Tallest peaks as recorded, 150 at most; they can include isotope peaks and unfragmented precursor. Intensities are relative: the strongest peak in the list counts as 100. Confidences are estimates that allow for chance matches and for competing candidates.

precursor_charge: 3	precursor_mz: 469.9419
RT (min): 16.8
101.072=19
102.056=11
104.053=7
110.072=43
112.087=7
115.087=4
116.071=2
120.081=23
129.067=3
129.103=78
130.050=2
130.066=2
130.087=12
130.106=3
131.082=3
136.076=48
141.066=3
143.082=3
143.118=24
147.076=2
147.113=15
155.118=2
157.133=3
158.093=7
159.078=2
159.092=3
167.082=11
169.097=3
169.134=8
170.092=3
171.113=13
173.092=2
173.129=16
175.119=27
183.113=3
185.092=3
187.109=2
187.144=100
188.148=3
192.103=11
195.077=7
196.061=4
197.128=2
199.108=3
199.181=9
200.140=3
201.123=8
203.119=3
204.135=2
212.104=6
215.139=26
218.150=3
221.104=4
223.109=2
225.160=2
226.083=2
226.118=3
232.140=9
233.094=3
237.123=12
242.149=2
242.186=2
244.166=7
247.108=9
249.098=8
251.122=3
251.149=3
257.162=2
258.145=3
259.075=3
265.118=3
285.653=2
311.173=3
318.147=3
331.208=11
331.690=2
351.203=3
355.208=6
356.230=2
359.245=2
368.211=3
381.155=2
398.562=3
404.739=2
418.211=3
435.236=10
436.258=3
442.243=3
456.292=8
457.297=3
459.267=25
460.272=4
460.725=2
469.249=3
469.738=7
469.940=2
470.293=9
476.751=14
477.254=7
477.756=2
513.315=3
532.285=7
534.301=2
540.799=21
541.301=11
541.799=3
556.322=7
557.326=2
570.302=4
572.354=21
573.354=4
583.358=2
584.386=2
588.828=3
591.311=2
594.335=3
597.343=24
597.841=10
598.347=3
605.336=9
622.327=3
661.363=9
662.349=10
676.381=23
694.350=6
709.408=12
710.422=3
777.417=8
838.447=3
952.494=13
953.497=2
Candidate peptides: {"TLLKNEHIQVGR": "99%"}
Theoretical neutral mass: 1406.7994 Da | Precursor error: +3.2 ppm | Bond coverage: 11 of 11 | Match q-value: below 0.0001 | From protein: DnaJ homolog subfamily C member 10 (Dnajc10, Q9DC23) | Position in protein: 389-400 | Observed mass: 1406.804 Da
Marked peaks:
mz,ion
101.072,Imm-Q
102.056,Imm-E
110.072,Imm-H
112.087,Imm-R-17
158.093,y(1)-17
175.119,y(1)
187.144,a(2)
188.148,a(2) M+1
197.128,b(2)-18
215.139,b(2)
232.140,y(2)
331.208,y(3)
355.208,y(6)^2+
356.230,internal-LKN
398.562,y(10)^3+
436.258,y(11)^3+
442.243,y(4)-17
459.267,y(4)
460.272,y(4) M+1
469.940,p^3+
476.751,y(8)^2+
477.254,y(8)^2+ M+1
477.756,y(8)^2+ M+2
532.285,y(9)-17^2+
540.799,y(9)^2+
541.301,y(9)^2+ M+1
541.799,y(9)^2+ M+2
572.354,y(5)
573.354,y(5) M+1
588.828,y(10)-17^2+
597.343,y(10)^2+
597.841,y(10)^2+ M+1
598.347,y(10)^2+ M+2
709.408,y(6)
838.447,y(7)
952.494,y(8)
953.497,y(8) M+1

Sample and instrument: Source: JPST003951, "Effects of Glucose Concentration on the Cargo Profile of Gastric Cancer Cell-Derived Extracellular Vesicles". This sample is of Mus musculus origin. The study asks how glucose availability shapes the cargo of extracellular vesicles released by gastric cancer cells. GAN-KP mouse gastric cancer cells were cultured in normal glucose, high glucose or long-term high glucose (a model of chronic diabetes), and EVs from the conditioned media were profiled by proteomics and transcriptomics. Recorded for this sample: strain: GAN-KP gastric cancer cells; material: extracellular vesicles from conditioned medium. The digestion used trypsin. Note that the instrument was Q Exactive.